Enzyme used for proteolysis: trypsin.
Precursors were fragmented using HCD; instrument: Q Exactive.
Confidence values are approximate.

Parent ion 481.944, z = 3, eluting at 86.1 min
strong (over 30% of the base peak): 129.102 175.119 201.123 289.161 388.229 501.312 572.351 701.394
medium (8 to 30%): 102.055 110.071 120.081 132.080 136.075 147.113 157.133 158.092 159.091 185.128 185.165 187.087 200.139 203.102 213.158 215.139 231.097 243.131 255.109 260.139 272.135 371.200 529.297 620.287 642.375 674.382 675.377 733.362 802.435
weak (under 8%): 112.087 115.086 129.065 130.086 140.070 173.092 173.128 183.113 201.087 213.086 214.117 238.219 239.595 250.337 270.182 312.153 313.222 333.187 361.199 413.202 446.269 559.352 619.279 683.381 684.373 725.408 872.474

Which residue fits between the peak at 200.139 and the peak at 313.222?
The difference is 113.083, which corresponds to leucine or isoleucine (L/I), residue mass 113.084.

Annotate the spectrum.
- 175.119: y1
- 289.161: y2
- 388.229: y3
- 501.312: y4
- 572.351: y5
- 701.394: y6
- 802.435: y7
- 200.139: b2
- 313.222: b3
- 529.297: b5
- 642.375: b6
- 872.474: b8
- 158.092: y1-NH3
- 272.135: y2-NH3
- 371.200: y3-NH3
- 683.381: y6-H2O
- 684.373: y6-NH3
- 183.113: b2-NH3
- 157.133: internal AL-CO
- 173.092: internal EA-CO
- 173.128: internal SL-CO
- 185.128: internal AL
- 185.165: internal LV-CO
- 201.087: internal EA
- 201.123: internal SL
- 203.102: internal TE-CO
- 213.086: internal TE-H2O
- 213.158: internal LV
- 214.117: internal VN
- 215.139: internal LT
- 231.097: internal TE
- 243.131: internal LE
- 102.055: imm. E
- 112.087: imm. R-NH3

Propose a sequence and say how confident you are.
AKLESLTEALVNR
Match confidence: almost certain, 98%

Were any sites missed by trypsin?
Missed cleavages: 1; C-terminal to K2.

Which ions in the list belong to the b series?
b2, b3, b5, b6 and b8.

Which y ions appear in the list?
y1, y2, y3, y4, y5, y6 and y7.

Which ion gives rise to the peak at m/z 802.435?
Assignment for m/z 802.435: y7, i.e. the last 7 residues (TEALVNR), charge 1+.